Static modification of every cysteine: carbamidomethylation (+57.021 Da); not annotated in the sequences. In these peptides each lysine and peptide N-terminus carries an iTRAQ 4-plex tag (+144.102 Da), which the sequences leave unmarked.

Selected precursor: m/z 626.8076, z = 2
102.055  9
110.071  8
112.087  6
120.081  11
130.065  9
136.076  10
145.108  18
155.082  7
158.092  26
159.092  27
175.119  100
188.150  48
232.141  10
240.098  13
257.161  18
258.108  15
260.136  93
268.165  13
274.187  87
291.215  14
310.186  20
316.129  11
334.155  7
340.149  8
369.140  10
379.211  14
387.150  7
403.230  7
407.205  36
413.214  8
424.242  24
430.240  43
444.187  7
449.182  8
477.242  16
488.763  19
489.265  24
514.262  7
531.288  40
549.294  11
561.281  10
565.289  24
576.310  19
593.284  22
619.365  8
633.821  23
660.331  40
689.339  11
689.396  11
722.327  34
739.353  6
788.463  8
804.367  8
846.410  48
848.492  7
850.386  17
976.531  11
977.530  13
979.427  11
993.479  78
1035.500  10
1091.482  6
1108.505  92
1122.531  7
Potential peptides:
#1 DFWEQEVR 99%
Mods: only the fixed ones
Chemical formula: C54[13C]3H81N14[15N]O17
Calculated monoisotopic mass: 1251.6006 Da
Precursor mass error: +0.0 ppm
Matched intensity: 61%
Backbone bonds with an ion: 7 of 7
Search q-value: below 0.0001
Protein match: Phosphoenolpyruvate carboxykinase [GTP], mitochondrial (Pck2, Q8BH04)
Protein positions: 601-608
Residues whose order the peaks leave open: none
Assigned peaks:
* 102.055 = E immonium
* 112.087 = R-NH3 immonium
* 120.081 = F immonium
* 145.108 = cleaved tag
* 158.092 = y1-NH3+
* 159.092 = W immonium
* 175.119 = y1+
* 232.141 = a1+
* 240.098 = int. EQ-H2O
* 257.161 = y2-NH3+
* 258.108 = int. EQ
* 260.136 = b1+
* 274.187 = y2+
* 316.129 = int. WE
* 334.155 = int. FW
* 369.140 = int. EQE-H2O
* 379.211 = a2+
* 387.150 = int. EQE
* 403.230 = y3+
* 407.205 = b2+
* 444.187 = int. WEQ
* 514.262 = y4-NH3+
* 531.288 = y4+
* 565.289 = a3+
* 593.284 = b3+
* 660.331 = y5+
* 722.327 = b4+
* 846.410 = y6+
* 850.386 = b5+
* 979.427 = b6+
* 993.479 = y7+

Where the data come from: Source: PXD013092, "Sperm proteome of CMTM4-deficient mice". The sample under study is from Mus musculus. The sample: material: sperm; itraq mix: Cmtm4 knockout and wild type. Peptides were produced with trypsin as the protease. Measurements were performed with Q Exactive as the instrument.